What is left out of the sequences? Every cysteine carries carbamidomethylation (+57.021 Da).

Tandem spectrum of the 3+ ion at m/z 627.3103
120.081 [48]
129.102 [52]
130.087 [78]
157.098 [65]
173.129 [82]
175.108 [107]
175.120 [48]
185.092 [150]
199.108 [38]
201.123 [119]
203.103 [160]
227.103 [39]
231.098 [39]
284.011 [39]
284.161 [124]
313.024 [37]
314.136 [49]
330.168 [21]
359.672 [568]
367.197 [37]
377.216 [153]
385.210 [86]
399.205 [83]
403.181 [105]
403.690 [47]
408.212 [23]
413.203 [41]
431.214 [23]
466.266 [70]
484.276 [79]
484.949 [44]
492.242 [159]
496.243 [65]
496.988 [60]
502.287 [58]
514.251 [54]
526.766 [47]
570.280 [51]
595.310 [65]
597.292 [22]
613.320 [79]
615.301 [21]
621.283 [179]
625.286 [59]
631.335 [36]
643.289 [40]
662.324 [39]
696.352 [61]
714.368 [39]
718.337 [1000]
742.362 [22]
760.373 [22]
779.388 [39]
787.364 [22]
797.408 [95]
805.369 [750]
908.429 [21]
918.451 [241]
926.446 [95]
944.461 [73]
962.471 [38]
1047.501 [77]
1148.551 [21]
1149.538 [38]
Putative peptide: TTVTVETTEISPEDTTR - firm
Modifications: none
Error: +1.7 ppm
Intensity explained: 75%
Cleavages seen: 12 of 16
Protein's organism: Homo sapiens
Precursor neutral mass: 1878.909 Da
Order taken from the database: V3-V5
Labelled peaks:
120.081 [48] (unassigned)
129.102 [52] (unassigned)
130.087 [78] (unassigned)
157.098 [65] (unassigned)
173.129 [82] (TV-CO internal)
175.108 [107] (a2)
175.120 [48] (y1)
185.092 [150] (b2-H2O)
199.108 [38] (PE-CO internal)
201.123 [119] (TV internal)
203.103 [160] (b2)
227.103 [39] (PE internal)
231.098 [39] (ET internal)
284.011 [39] (unassigned)
284.161 [124] (b3-H2O)
313.024 [37] (unassigned)
314.136 [49] (SPE internal)
330.168 [21] (TVE internal)
359.672 [568] (y6 2+)
367.197 [37] (unassigned)
377.216 [153] (y3)
385.210 [86] (b4-H2O)
399.205 [83] (unassigned)
403.181 [105] (y7 2+)
403.690 [47] (unassigned)
408.212 [23] (unassigned)
413.203 [41] (unassigned)
431.214 [23] (TVET internal)
466.266 [70] (unassigned)
484.276 [79] (b5-H2O)
484.949 [44] (unassigned)
492.242 [159] (y4)
496.243 [65] (unassigned)
496.988 [60] (unassigned)
502.287 [58] (b5)
514.251 [54] (unassigned)
526.766 [47] (unassigned)
570.280 [51] (unassigned)
595.310 [65] (unassigned)
597.292 [22] (unassigned)
613.320 [79] (b6-H2O)
615.301 [21] (unassigned)
621.283 [179] (y5)
625.286 [59] (unassigned)
631.335 [36] (b6)
643.289 [40] (unassigned)
662.324 [39] (unassigned)
696.352 [61] (unassigned)
714.368 [39] (b7-H2O)
718.337 [1000] (y6)
742.362 [22] (unassigned)
760.373 [22] (unassigned)
779.388 [39] (unassigned)
787.364 [22] (y7-H2O)
797.408 [95] (unassigned)
805.369 [750] (y7)
908.429 [21] (unassigned)
918.451 [241] (y8)
926.446 [95] (unassigned)
944.461 [73] (b9-H2O)
962.471 [38] (b9)
1047.501 [77] (y9)
1148.551 [21] (y10)
1149.538 [38] (unassigned)

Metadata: Taxonomy: Homo sapiens. These are HCD spectra.